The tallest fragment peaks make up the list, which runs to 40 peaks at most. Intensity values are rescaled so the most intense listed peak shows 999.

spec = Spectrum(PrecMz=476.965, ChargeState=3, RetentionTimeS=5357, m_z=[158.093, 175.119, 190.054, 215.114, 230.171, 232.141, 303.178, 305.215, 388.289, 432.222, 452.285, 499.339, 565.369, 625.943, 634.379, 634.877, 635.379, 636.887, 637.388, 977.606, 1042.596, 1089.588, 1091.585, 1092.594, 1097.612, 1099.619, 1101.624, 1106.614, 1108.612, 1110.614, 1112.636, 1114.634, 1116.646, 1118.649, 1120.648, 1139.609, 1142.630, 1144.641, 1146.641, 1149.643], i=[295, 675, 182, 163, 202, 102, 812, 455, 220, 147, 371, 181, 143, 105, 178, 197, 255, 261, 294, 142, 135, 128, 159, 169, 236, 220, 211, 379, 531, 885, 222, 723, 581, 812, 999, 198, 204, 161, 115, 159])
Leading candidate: [TMTpro]-FLK[TMTpro]EAGR [0.99]
Molecular formula: C53[13C]14H111N13[15N]4O16
Intensity explained: 28%
Bonds covered: 6 of 6
Protein match: Plasma membrane calcium-transporting ATPase 2 (Atp2b2, Q9R0K7)
Residues: 1046-1052
Stretches of unproven order: none
Assignments: 175.119 y1+; 232.141 y2+; 303.178 y3+; 432.222 y4+; 977.606 y6+; 452.285 b1+; 565.369 b2+; 499.339 b3++; 158.093 y1-NH3+; 215.114 y2-NH3+; 305.215 cleaved tag

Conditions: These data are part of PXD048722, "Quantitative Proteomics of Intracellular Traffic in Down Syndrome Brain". The biological material was derived from Mus musculus. Experimental condition: strain: Ts65Dn x B6C3F1 offspring; material: cerebral cortex synaptic fraction; extract: Triton-insoluble synaptic fraction. The peptides result from digestion with trypsin. Mass spectrometer: Orbitrap Fusion.